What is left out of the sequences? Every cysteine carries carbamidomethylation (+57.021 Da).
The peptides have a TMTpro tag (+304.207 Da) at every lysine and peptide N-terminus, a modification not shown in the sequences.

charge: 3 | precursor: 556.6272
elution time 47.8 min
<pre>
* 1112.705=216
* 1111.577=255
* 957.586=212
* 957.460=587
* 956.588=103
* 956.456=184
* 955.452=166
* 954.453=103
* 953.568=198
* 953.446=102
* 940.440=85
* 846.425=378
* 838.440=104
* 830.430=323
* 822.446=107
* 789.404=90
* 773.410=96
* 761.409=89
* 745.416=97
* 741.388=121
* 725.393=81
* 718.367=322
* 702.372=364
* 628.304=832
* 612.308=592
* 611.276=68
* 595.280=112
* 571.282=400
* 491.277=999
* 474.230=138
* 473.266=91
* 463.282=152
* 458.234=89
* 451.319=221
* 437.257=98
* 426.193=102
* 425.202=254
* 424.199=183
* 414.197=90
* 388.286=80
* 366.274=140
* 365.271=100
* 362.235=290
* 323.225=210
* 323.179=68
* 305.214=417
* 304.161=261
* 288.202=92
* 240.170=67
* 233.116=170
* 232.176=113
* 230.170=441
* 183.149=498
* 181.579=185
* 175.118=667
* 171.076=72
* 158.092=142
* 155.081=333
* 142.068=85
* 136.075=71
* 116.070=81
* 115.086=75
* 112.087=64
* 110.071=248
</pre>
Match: GEPGGAGPIGPP(ox)GER
Estimated confidence: more likely than not, 70%
Runners-up: nothing close
Observed mass: 1666.860 Da
Annotated peaks:
112.087 R-NH3 immonium
158.092 y1-NH3
175.118 y1
304.161 y2
305.214 cleaved tag
362.235 b1
463.282 a2
473.266 b2-H2O
474.230 y4
491.277 b2
571.282 y5
611.276 y6-NH3
628.304 y6
702.372 b5
741.388 y7
745.416 a6
773.410 b6
830.430 b7
838.440 y8

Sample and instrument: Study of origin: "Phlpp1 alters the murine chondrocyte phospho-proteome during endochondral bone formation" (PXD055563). Sample: Mus musculus. Experimental condition: material: chondrocytes; extract: total protein (unenriched); fraction: 02. The digest was prepared with trypsin. MS/MS acquired on Orbitrap Fusion Lumos.